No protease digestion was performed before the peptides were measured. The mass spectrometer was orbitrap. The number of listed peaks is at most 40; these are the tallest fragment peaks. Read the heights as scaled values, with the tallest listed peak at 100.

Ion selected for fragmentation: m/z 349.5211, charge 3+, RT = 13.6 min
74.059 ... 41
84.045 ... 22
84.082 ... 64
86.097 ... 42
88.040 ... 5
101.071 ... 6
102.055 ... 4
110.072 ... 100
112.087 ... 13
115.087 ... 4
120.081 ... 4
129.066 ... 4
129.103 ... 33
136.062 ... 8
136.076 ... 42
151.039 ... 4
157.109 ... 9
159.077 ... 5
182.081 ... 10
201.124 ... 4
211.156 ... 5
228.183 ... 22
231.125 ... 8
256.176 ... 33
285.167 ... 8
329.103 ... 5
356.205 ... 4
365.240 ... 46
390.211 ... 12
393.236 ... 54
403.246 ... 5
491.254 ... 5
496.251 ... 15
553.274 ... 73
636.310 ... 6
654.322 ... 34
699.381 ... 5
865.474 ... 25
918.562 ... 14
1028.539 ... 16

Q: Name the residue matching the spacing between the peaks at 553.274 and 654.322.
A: Difference 101.048, in line with threonine (T) (residue mass 101.048).

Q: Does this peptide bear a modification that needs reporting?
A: None to report.

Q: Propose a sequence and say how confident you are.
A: RVHTGARSY
Estimated confidence: 0.99

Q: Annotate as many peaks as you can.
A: 182.081 = y1+, 496.251 = y4+, 553.274 = y5+, 654.322 = y6+, 256.176 = b2+, 393.236 = b3+, 865.474 = b8+, 636.310 = y6-H2O+, 228.183 = a2+, 365.240 = a3+, 101.071 = internal GA-CO, 129.066 = internal GA, 159.077 = internal TG, 285.167 = internal GAR, 74.059 = imm(T), 110.072 = imm(H), 112.087 = imm(R-NH3), 136.076 = imm(Y)

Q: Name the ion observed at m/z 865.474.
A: The identity of the m/z 865.474 peak is b8+: the first 8 residues (RVHTGARS), charge 1+.